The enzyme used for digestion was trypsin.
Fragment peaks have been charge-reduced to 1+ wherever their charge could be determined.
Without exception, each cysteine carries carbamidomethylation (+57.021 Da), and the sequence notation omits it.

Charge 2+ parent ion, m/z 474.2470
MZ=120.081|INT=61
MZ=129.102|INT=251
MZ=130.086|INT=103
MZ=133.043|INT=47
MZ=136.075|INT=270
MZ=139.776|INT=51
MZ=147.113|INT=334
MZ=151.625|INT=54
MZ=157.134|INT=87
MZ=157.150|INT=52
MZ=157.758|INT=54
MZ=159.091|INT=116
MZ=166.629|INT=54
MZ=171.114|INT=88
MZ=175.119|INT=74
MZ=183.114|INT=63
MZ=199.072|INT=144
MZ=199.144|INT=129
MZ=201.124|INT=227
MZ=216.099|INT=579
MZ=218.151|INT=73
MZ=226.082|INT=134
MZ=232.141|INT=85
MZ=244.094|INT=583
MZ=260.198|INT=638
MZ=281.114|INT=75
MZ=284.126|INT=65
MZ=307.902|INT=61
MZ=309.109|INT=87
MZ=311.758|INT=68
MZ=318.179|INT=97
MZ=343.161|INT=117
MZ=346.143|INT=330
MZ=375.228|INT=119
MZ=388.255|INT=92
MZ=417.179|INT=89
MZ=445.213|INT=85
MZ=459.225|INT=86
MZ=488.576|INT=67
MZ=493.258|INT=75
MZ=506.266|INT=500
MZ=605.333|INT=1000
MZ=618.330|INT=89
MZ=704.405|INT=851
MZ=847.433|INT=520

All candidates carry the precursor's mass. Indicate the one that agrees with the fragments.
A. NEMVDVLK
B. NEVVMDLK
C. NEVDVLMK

Option B. b and y ion matches: 4 for A, 8 for B and 5 for C.

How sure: 0.99
Fragment matches: 605.333 = y5 | 704.405 = y6 | 260.198 = y2 | 244.094 = b2 | 216.099 = a2 | 506.266 = y4 | 147.113 = y1 | 346.143 = int(VMD) | 129.102 = y1-H2O | 226.082 = b2-H2O | 199.144 = int(VV) | 375.228 = y3 | 343.161 = b3 | 130.086 = y1-NH3 | 459.225 = int(EVVM) | 445.213 = int(VVMD)